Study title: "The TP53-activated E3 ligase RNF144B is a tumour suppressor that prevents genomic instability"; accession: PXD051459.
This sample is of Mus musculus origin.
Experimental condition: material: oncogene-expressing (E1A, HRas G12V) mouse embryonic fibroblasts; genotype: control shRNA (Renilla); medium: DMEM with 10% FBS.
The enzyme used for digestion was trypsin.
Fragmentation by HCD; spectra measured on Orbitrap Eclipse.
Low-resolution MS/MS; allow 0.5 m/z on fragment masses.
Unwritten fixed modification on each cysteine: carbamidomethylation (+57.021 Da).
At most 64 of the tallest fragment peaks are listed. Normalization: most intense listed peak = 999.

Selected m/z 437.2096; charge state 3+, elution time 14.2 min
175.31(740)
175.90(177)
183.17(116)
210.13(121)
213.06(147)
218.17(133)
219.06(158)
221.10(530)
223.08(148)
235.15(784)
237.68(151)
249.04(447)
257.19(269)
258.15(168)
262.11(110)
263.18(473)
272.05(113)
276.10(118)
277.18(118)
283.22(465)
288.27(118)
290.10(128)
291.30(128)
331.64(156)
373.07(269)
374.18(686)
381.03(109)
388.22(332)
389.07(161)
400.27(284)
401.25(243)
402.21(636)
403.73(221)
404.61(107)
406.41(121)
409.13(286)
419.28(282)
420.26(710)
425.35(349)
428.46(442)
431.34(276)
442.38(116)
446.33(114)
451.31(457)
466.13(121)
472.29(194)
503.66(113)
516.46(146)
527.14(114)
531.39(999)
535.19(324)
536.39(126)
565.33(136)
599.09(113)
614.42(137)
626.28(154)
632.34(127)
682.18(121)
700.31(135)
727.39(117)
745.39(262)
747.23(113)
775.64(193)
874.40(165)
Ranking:
1) [Gln->pyro-Glu]-QHCRPLVCEK [0.99]
PTMs: cyclisation to pyroglutamate on the N-terminus
Theoretical neutral mass: 1308.6067 Da
Share of listed intensity explained: 31%
Bond coverage: 7 of 9
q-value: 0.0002
Protein match: Nucleolar protein 14 (Nop14, Q8R3N1)
Measured neutral mass: 1308.607 Da
Order not shown by the fragments: Q1-H2, E9-K10
What each peak is:
a2 221.10
b2 249.04
y2 276.10
b4 2+ 283.22
b5 2+ 331.64
a3 381.03
b6 2+ 388.22
b3 409.13
parent-H2O 3+ 431.34
y7 2+ 451.31
y8 2+ 531.39
y4 535.19
b4 565.33
y6 745.39
b7 874.40